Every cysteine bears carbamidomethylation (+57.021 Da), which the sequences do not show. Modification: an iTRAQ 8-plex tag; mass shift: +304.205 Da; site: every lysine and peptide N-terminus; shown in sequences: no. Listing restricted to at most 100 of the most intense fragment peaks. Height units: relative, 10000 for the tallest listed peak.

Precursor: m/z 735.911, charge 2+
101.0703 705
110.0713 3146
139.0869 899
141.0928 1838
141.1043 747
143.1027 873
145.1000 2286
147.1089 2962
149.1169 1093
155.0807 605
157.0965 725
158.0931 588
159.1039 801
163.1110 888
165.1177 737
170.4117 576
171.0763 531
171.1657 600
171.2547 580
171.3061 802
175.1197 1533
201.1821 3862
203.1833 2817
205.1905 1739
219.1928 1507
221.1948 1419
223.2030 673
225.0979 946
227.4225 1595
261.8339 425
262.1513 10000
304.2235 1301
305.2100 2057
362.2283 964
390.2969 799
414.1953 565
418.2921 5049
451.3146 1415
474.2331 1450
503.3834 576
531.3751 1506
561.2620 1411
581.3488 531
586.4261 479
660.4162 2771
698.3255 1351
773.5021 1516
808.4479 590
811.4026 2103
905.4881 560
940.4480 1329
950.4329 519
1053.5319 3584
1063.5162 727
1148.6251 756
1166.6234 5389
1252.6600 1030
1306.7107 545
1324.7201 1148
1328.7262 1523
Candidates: {"LIELHSPDSR": "99%"}
Monoisotopic mass: 1469.8145 Da
Explained intensity: 45%
Bonds covered: 8 of 9
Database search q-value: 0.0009
Observed mass: 1469.807 Da
Order not fixed by the main ion series: P7-D8
Fragment ions: 175.1197 is y1, 262.1513 is y2, 474.2331 is y4, 561.2620 is y5, 698.3255 is y6, 811.4026 is y7, 940.4480 is y8, 1053.5319 is y9, 418.2921 is b1, 531.3751 is b2, 660.4162 is b3, 773.5021 is b4, 158.0931 is y1-NH3, 390.2969 is a1, 503.3834 is a2, 225.0979 is int HS, 110.0713 is immonium H, 305.2100 is whole tag

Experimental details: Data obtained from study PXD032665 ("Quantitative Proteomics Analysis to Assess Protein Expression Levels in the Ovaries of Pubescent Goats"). Taxon: Capra hircus. Digested with trypsin. Instrument | Q Exactive HF.